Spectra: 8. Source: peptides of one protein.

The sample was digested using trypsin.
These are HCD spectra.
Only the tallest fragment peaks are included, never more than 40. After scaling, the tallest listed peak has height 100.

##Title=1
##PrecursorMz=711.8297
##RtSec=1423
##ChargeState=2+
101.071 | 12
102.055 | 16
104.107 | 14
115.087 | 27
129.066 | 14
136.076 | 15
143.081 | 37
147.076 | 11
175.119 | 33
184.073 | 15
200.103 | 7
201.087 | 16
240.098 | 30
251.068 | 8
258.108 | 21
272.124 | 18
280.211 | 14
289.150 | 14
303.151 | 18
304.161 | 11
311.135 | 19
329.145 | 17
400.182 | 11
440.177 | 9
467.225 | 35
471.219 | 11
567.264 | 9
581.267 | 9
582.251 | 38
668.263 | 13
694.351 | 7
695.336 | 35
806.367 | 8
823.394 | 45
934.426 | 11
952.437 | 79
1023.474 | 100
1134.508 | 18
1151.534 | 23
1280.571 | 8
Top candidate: AAEQAEQIDYQ(+0.98)R (firm)
Explained peaks:
- 101.07: imm Q
- 102.06: imm E
- 115.09: a2
- 136.08: imm Y
- 143.08: b2
- 175.12: y1
- 200.10: int. QA
- 201.09: int. AE
- 240.10: int. EQ-H2O
- 258.11: int. EQ
- 272.12: b3
- 304.16: y2
- 311.14: int. AEQ-H2O
- 329.15: int. AEQ
- 400.18: b4
- 467.23: y3
- 471.22: b5
- 567.26: y9-H2O++
- 582.25: y4
- 695.34: y5
- 806.37: y6-NH3
- 823.39: y6
- 934.43: y7-H2O
- 952.44: y7
- 1023.47: y8
- 1134.51: y9-NH3
- 1151.53: y9
- 1280.57: y10

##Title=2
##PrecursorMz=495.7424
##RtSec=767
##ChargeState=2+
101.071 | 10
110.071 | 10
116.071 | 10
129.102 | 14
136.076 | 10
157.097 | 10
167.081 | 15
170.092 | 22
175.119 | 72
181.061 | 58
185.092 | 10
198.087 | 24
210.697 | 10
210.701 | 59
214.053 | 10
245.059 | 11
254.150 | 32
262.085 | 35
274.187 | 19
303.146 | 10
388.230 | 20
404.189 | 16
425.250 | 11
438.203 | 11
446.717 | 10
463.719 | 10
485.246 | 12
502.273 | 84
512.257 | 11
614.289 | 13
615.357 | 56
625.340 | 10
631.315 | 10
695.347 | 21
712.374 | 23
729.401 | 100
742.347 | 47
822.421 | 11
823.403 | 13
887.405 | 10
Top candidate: NM(+15.99)NINNVR (firm)
Explained peaks:
- 175.12: y1
- 198.09: b2-CH4SO
- 245.06: b2-NH3
- 262.09: b2
- 274.19: y2
- 388.23: y3
- 485.25: y4-NH3
- 502.27: y4
- 615.36: y5
- 712.37: y6-NH3
- 729.40: y6

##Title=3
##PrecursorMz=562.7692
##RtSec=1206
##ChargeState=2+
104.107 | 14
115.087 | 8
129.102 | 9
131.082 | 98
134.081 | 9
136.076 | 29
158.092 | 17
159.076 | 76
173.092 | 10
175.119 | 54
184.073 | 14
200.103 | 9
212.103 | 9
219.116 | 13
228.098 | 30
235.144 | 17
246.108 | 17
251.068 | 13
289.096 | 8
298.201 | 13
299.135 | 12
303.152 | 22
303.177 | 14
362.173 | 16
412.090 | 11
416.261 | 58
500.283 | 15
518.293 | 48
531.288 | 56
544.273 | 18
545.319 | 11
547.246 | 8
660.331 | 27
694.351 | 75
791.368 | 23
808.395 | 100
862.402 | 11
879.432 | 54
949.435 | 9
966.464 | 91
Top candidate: SASANYDLQR (firm)
Explained peaks:
- 131.08: a2
- 136.08: imm Y
- 158.09: y1-NH3
- 159.08: b2
- 175.12: y1
- 228.10: b3-H2O
- 246.11: b3
- 299.14: b4-H2O
- 303.18: y2
- 416.26: y3
- 531.29: y4
- 694.35: y5
- 791.37: y6-NH3
- 808.40: y6
- 862.40: y7-NH3
- 879.43: y7
- 949.44: y8-NH3
- 966.46: y8

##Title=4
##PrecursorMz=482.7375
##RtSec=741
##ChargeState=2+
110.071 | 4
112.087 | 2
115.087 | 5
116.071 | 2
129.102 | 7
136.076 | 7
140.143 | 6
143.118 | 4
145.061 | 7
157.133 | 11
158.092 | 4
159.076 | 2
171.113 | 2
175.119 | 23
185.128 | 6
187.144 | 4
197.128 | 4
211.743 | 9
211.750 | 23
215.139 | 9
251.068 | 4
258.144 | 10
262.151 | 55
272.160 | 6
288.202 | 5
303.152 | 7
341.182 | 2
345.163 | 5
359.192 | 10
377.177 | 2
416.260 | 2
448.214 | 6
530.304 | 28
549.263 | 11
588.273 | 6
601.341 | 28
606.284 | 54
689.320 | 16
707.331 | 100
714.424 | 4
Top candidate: SGITGTADSR (firm)
Explained peaks:
- 112.09: imm R-NH3
- 143.12: int. GI-CO
- 145.06: b2
- 158.09: y1-NH3
- 159.08: int. TG
- 171.11: int. GI
- 175.12: y1
- 187.14: int. IT-CO
- 197.13: int. IT-H2O
- 215.14: int. IT
- 258.14: b3
- 262.15: y2
- 272.16: int. GIT
- 341.18: b4-H2O
- 345.16: y7-H2O++
- 359.19: b4
- 377.18: y3
- 448.21: y4
- 549.26: y5
- 588.27: y6-H2O
- 606.28: y6
- 689.32: y7-H2O
- 707.33: y7

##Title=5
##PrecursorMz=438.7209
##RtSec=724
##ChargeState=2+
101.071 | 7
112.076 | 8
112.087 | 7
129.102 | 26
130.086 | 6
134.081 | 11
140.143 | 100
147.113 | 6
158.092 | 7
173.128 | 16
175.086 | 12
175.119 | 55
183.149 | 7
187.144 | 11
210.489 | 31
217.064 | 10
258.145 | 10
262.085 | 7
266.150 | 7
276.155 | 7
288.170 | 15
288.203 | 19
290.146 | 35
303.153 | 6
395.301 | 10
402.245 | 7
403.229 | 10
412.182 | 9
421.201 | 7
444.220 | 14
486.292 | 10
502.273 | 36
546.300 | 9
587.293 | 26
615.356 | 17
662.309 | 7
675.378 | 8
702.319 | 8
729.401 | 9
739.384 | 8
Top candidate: M(+15.99)NINNVR (firm)
Explained peaks:
- 112.09: imm R-NH3
- 158.09: y1-NH3
- 175.12: y1
- 262.09: b2
- 502.27: y4
- 615.36: y5
- 702.32: b6
- 729.40: y6

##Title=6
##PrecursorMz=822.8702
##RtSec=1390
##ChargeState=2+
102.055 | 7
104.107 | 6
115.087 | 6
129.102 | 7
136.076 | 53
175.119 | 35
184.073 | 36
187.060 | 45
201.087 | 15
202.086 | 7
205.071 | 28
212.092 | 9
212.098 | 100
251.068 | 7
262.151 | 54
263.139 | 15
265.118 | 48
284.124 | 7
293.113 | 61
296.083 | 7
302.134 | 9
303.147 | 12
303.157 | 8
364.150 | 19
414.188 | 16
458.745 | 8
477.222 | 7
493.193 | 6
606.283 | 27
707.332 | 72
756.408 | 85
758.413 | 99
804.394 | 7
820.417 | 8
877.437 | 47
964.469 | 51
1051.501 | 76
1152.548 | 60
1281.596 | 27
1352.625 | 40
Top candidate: YEAETSSGITGTADSR (firm)
Explained peaks:
- 102.06: imm E
- 136.08: imm Y
- 175.12: y1
- 201.09: int. EA
- 262.15: y2
- 265.12: a2
- 284.12: int. AET-H2O
- 293.11: b2
- 302.13: int. AET
- 364.15: b3
- 493.19: b4
- 606.28: y6
- 707.33: y7
- 820.42: y8
- 877.44: y9
- 964.47: y10
- 1051.50: y11
- 1152.55: y12
- 1281.60: y13
- 1352.63: y14

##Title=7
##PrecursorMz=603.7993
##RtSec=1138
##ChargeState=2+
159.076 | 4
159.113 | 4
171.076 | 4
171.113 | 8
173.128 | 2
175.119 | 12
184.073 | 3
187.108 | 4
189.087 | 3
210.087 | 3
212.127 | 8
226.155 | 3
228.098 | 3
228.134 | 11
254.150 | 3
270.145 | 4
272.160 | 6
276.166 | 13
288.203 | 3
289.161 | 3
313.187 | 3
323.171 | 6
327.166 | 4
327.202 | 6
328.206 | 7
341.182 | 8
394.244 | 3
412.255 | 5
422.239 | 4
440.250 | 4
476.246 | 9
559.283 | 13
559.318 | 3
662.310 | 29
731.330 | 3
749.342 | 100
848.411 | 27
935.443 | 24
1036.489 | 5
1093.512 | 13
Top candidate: LGTSVSGEAETR (firm)
Explained peaks:
- 159.08: int. GT
- 159.11: int. SV-CO
- 171.08: int. TS-H2O
- 171.11: b2
- 175.12: y1
- 187.11: int. SV
- 189.09: int. TS
- 254.15: b3-H2O
- 272.16: b3
- 276.17: y2
- 341.18: b4-H2O
- 440.25: b5-H2O
- 476.25: y4
- 662.31: y6
- 731.33: y7-H2O
- 749.34: y7
- 848.41: y8
- 935.44: y9
- 1036.49: y10
- 1093.51: y11

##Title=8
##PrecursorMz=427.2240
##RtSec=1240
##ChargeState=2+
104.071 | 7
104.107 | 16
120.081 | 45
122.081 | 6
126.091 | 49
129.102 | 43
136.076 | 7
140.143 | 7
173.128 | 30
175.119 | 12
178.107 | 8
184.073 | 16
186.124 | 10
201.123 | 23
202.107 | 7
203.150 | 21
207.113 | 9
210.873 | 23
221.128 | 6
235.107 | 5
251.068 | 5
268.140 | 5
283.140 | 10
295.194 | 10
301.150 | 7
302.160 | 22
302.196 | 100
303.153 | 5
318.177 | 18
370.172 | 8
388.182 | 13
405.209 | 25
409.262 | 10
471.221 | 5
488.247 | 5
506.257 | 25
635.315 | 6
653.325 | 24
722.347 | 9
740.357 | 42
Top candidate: ISFTSNGK (firm)
Explained peaks:
- 120.08: imm F
- 129.10: y1-H2O
- 173.13: a2
- 186.12: y2-H2O
- 201.12: b2
- 301.15: y3-NH3
- 318.18: y3
- 388.18: y4-NH3
- 405.21: y4
- 488.25: y5-H2O
- 506.26: y5
- 635.32: y6-H2O
- 653.33: y6
- 722.35: y7-H2O
- 740.36: y7

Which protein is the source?
Apolipoprotein B (APOB, A0A8V0XV56, Gallus gallus).